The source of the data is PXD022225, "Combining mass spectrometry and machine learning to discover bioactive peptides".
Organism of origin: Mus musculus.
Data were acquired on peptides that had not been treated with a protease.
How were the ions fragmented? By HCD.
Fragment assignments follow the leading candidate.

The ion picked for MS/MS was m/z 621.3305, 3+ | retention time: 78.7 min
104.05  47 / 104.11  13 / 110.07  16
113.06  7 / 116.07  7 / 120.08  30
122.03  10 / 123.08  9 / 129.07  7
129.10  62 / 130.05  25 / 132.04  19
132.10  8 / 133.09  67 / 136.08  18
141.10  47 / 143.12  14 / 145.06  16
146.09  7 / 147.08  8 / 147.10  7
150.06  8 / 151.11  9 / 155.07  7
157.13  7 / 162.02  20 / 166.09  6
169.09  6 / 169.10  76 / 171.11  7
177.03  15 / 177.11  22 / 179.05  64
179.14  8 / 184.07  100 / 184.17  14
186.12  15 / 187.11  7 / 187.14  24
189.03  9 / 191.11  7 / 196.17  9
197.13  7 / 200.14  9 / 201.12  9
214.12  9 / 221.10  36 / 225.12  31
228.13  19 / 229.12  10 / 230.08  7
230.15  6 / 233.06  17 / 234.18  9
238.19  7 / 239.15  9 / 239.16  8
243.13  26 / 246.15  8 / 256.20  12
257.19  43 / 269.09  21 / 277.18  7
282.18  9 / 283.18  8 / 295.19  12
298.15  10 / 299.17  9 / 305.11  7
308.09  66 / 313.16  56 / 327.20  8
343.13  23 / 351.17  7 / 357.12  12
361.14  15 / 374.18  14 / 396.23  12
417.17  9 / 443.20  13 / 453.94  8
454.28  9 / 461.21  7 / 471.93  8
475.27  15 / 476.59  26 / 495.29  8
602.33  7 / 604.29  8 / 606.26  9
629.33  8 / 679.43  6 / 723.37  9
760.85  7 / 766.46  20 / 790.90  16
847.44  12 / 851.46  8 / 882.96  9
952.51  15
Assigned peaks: y1 = 132.10; y2 = 246.15; y6 = 723.37; y7 = 851.46; y8 = 952.51; y14++ = 790.90; y15++ = 847.44; y16++ = 882.96; b2 = 169.10; b3 = 282.18; b4 = 396.23; b5 = 495.29; y2-H2O = 228.13; y2-NH3 = 229.12; a2 = 141.10; immonium F = 120.08
Possible sequences:
- PAINVNDSVTKSKFDNL	99%
PTMs: none
Elemental formula: C81H132N22O28
Calculated mass: 1860.9581 Da
Error: +6.2 ppm
Matched intensity: 17%
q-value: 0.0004
Stretches of unproven order: N6-V9, S12-D15